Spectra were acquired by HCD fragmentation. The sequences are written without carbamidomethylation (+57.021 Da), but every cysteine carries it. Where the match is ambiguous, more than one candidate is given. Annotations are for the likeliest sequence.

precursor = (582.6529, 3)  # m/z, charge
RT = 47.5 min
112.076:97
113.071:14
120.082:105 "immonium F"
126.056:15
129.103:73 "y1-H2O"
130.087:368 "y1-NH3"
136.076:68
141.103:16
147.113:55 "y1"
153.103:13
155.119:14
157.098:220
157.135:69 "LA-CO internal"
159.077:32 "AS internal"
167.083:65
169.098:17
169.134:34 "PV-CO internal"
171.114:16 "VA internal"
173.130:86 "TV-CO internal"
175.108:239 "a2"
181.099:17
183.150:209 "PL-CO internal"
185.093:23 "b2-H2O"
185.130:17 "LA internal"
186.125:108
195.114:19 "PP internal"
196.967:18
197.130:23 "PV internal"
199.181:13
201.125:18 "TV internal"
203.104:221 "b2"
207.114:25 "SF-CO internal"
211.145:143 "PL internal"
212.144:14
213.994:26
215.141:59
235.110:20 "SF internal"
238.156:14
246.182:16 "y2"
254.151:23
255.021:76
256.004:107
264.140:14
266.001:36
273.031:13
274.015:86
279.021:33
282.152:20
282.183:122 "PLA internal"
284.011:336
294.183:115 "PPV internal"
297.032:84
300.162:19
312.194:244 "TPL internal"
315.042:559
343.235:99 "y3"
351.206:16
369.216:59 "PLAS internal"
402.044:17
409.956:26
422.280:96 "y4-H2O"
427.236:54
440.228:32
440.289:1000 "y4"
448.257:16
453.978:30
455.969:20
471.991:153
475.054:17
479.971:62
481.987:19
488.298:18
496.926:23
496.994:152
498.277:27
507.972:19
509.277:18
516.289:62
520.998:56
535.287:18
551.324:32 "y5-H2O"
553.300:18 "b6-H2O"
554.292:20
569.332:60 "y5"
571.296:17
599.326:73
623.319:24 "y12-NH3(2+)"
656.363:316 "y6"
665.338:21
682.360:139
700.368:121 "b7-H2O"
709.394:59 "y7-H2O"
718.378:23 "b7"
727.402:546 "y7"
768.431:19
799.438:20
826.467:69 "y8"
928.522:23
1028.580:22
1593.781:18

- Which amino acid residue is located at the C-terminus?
  Lysine (K)

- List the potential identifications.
  TTPLASFTTVASEPPVK 99%

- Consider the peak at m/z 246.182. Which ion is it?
  The m/z 246.182 peak is y2, meaning the last 2 residues (VK), charge 1+.